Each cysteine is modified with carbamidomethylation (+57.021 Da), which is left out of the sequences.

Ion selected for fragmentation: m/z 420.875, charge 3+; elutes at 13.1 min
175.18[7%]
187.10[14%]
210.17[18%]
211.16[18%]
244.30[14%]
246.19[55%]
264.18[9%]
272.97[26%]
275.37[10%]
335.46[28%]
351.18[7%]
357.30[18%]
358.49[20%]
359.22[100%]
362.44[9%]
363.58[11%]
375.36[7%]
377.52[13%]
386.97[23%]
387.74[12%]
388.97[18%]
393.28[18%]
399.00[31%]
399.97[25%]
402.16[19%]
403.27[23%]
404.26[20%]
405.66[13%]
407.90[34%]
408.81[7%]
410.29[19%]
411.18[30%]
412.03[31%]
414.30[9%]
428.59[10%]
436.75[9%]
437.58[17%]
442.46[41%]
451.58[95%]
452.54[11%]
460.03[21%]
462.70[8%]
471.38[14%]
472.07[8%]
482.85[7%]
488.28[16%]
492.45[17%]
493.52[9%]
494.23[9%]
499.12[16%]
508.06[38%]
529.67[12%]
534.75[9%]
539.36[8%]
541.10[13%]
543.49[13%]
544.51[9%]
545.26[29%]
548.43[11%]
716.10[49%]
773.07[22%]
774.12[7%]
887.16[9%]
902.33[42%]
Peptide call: KVEDS[Formyl]EGEIAR (prob. 0.85)
Modified residues: formylation on S5
Monoisotopic mass: 1259.5994 Da
Intensity explained: 31%
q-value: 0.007
Residues the ladder does not order: K1-D4, S5-E6
Assignments: y1+ = 175.18; y2+ = 246.19; y3+ = 359.22; y4+ = 488.28; y5+ = 545.26; b4+ = 472.07; b8+ = 902.33; b8++ = 451.58; b9++ = 508.06; b10-H2O++ = 534.75

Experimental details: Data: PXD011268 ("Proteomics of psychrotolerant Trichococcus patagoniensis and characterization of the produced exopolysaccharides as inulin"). Taxon: Trichococcus patagoniensis. Sample conditions: strain: DSM 18806T; material: cells; treatment: growth at 30 °C; extract: French press lysate, in-gel tryptic digest; fraction: gel slice a. Enzyme used for proteolysis: trypsin. For these measurements the instrument was LTQ Orbitrap and fragmentation was done by CID. Fragment tolerance: 0.5 m/z.